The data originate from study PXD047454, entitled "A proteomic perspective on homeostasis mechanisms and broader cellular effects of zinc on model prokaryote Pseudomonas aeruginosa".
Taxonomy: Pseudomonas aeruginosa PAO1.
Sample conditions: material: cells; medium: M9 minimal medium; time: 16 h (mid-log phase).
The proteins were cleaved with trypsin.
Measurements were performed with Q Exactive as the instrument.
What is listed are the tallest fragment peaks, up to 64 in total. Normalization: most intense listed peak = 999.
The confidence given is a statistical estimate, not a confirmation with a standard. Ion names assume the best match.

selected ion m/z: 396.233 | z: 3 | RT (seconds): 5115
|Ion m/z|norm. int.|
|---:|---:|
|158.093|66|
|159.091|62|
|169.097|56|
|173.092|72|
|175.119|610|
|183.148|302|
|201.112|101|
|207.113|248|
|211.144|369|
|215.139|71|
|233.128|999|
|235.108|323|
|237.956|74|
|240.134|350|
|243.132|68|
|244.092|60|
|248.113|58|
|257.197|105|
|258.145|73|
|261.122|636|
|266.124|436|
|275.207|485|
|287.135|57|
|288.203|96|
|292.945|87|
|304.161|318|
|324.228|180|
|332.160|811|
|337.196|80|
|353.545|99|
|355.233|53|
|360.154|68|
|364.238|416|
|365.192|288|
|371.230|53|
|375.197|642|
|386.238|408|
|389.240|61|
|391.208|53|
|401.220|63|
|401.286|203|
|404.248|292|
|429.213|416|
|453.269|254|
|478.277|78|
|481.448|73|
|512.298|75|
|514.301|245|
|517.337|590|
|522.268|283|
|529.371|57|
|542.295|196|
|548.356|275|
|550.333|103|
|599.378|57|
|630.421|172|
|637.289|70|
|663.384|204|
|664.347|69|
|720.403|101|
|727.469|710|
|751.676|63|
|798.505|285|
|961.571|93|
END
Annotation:
  332.160 internal APY
  727.469 y6
  517.337 y4
  275.207 y2
  429.213 internal PYAP
  364.238 y6^2+
  386.238 y3-H2O
  404.248 y3
  798.505 y7
  453.269 internal PLLE
  542.295 internal PYAPL
  324.228 internal PLL
  630.421 y5
  257.197 y2-H2O
  353.545 y9^3+
  961.571 y8
  371.230 internal LEK
  355.233 y6-H2O^2+
Proposed peptides: {"GAPYAPLLEKK": "confident"}
Share of listed intensity explained: 39%; Backbone bonds with an ion: 8 of 10; Source protein: Large ribosomal subunit protein uL2 (rplB, Q9HWD8); Location: 27-37; Taxon: Pseudomonas aeruginosa; Order not shown by the fragments: G1-A2
Probably mixed in: GAHVLADFAER (3+, m/z 395.87): y1 175.119, b3 266.124, y2 304.161, b4 365.192, y3 375.197, b5 478.277, y4 522.268, y5 637.289